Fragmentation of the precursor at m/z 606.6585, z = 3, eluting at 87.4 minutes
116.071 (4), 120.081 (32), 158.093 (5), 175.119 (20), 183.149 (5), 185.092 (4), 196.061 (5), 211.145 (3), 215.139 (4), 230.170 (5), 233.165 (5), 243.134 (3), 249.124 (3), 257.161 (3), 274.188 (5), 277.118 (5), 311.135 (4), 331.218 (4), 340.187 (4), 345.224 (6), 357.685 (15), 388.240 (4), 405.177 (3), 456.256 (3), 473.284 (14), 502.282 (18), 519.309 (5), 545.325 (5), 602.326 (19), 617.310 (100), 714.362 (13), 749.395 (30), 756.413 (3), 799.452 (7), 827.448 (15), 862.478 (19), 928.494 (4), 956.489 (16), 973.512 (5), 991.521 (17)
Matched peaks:
y1 175.119
y2 274.188
y3 345.224
y4 473.284
y5 602.326
y6 749.395
y7 862.478
y8 991.521
b1 331.218
b2 388.240
b3 502.282
b4 617.310
b5 714.362
b6 827.448
b7 956.489
y1-NH3 158.093
y2-NH3 257.161
y4-NH3 456.256
y8-H2O 973.512
a6 799.452
a7 928.494
internal PL-CO 183.149
internal PL 211.145
internal LE-CO 215.139
internal LE 243.134
internal FE-CO 249.124
internal FE 277.118
internal PLE 340.187
internal FEQ 405.177
Imm-F 120.081
whole tag 230.170
ID: [TMT6plex]-TGNDPLELFEQAVR, secure, 99%
Modified residues: a TMT 6/10/11-plex tag on the N-terminus | Calculated monoisotopic mass: 1816.9522 Da | Cleavages seen: 13 of 13 | Organism: Synechococcus elongatus | Neutral mass: 1816.954 Da | Residues the ladder does not order: none

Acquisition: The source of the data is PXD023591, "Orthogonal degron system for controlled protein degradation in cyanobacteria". The sample was obtained from Synechococcus elongatus PCC 7942 = FACHB-805. The study installs and optimizes an orthogonal degron system for inducible, controlled protein degradation in the cyanobacterium Synechococcus elongatus PCC 7942. Proteome-wide effects were assessed by TMT-labelled quantitative proteomics comparing uninduced cultures with cultures induced for 2 h and 4 h, three replicates each, all multiplexed in one run. The peptides come from proteins digested with trypsin.